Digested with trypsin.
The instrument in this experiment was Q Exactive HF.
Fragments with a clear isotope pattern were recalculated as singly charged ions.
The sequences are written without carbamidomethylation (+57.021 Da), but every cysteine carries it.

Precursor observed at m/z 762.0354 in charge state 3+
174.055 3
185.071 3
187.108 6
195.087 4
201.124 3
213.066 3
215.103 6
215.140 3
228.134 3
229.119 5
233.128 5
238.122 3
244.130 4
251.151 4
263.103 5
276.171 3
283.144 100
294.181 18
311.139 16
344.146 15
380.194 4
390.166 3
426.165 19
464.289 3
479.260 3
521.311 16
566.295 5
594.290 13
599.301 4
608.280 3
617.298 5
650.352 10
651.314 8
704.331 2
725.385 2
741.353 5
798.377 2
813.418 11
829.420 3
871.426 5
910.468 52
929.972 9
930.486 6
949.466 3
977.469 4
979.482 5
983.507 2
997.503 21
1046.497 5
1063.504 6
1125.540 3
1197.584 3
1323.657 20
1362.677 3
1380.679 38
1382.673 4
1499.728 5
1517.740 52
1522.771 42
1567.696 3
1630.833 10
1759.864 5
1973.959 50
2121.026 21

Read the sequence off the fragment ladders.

Precursor at m/z 762.0354 and 3+, hence neutral mass 2283.084 Da.

y series, read from the C-terminus, beginning at water plus a proton (19.018):
y2 294.181: +275.163 = a gap, perhaps F + K
y4 464.289: +170.108 = a gap, perhaps A + V, or G + L/I
y5 521.311: +57.022 = G
y6 650.352: +129.041 = E
y7 813.418: +163.066 = Y
y8 910.468: +97.050 = P
y9 997.503: +87.035 = S
y? 1323.657: +326.154 = residues not identified by this step
y? 1380.679: +57.022 = G
y? 1517.740: +137.061 = H
y? 1630.833: +113.093 = L/I
y? 1759.864: +129.031 = E
y? 1973.959: +214.095 = a gap, perhaps D + V
y? 2121.026: +147.067 = F
Step from the last y ion to MH+: 163.07 = Y

b series, N-terminal residue first, counted from a proton (1.007):
b2 311.139: +310.132 = a gap, perhaps F + Y
b3 426.165: +115.026 = D

Between the cleavages of b 426.165 and y 1759.864, by the precursor mass: 99.07 = V

The steps fix YFDVELHG<326.154>SPYEG<170.108><275.163>, where a mass stands for residues that they leave open. L is written for L/I.

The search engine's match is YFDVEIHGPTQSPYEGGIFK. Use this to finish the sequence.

326.154 Da is PTQ, whose residues add up to 326.159.
170.108 Da is GI, whose residues add up to 170.106.
275.163 Da is FK, whose residues add up to 275.163.
Its calculated mass is 2283.085 Da, and the precursor gives 2283.084.

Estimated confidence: confident, 99%
Ions assigned: a2+ 283.144, y14+ 1517.740, y8+ 910.468, y18+ 1973.959, y13+ 1380.679, y19+ 2121.026, y9+ 997.503, y12+ 1323.657, b3+ 426.165, y2+ 294.181, b2+ 311.139, y5+ 521.311, int(DVE) 344.146, y7+ 813.418, y6+ 650.352, y15+ 1630.833, y17++ 929.972, int(DV-CO) 187.108, int(DV) 215.103, y16+ 1759.864, y16-H2O++ 871.426, y14-H2O+ 1499.728, y9-H2O+ 979.482, int(FD) 263.103, int(PYEGGI) 617.298, int(VE) 229.119, int(EIH) 380.194, int(HG) 195.087, int(IH) 251.151, y4+ 464.289, int(PYE) 390.166, int(GGI) 228.134, int(VE-CO) 201.124, y2-H2O+ 276.171, int(VEIH) 479.260, y13-H2O+ 1362.677